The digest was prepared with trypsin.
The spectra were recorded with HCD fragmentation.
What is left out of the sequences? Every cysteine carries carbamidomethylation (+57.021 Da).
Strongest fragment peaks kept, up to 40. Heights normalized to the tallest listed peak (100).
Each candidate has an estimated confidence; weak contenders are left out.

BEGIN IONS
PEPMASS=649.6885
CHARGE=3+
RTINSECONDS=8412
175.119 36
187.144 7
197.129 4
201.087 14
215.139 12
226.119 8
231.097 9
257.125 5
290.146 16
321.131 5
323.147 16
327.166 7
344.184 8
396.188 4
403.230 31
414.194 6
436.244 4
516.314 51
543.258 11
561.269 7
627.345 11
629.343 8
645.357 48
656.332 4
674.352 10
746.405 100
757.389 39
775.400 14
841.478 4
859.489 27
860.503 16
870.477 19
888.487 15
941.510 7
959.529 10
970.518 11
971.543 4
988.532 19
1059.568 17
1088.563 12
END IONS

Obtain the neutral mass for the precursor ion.
(m/z − 1.00728) × 3 = 1946.044 Da.

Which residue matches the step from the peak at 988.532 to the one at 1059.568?
Spacing 71.036 -> alanine (A), residue mass 71.037.

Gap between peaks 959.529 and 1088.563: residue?
They sit 129.034 apart, and that matches glutamate (E) (residue mass 129.043).

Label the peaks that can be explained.
746.405	y6
516.314	y4
645.357	y5
757.389	b7-H2O
175.119	y1
403.230	y3
859.489	y7
870.477	b8-H2O
988.532	y8
1059.568	y9
290.146	y2
888.487	b8
775.400	b7
201.087	internal-AE
215.139	internal-LT
1088.563	b10
543.258	b5-H2O
627.345	y5-H2O
970.518	y8-H2O
674.352	b6
959.529	b9
231.097	internal-TE
226.119	internal-PQ
344.184	internal-ELT
187.144	internal-LT-CO
561.269	b5
327.166	internal-PQT
941.510	b9-H2O
414.194	b4
396.188	b4-H2O
197.129	internal-LT-H2O
841.478	y7-H2O

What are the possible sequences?
SPQTFLTLAELTEIIDR
Match probability: 99%

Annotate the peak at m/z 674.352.
The ion b6 gives the peak at m/z 674.352; it corresponds to the first 6 residues (SPQTFL), charge 1+.